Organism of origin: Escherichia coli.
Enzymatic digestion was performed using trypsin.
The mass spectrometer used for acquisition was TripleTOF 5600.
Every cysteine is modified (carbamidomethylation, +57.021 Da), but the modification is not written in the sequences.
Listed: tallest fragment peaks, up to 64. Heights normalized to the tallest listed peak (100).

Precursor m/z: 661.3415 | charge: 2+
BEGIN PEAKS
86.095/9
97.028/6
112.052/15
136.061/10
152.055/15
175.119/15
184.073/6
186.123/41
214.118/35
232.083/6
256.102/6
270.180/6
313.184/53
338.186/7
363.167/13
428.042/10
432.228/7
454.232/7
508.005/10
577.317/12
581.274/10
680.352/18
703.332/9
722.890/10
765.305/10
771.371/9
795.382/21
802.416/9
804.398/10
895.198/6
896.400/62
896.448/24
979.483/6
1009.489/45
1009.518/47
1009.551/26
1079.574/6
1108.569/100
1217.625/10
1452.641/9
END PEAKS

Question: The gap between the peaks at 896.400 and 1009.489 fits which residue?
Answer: The two peaks differ by 113.089; this matches leucine or isoleucine (L/I), residue mass 113.084.

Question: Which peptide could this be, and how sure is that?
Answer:
1. NVVITDVNEYR (almost certain, 99%)

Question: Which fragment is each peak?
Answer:
86.095 imm(L/I)
175.119 y1
186.123 a2
214.118 b2
313.184 b3
338.186 y2
581.274 y4
896.400 y7
1009.489 y8
1108.569 y9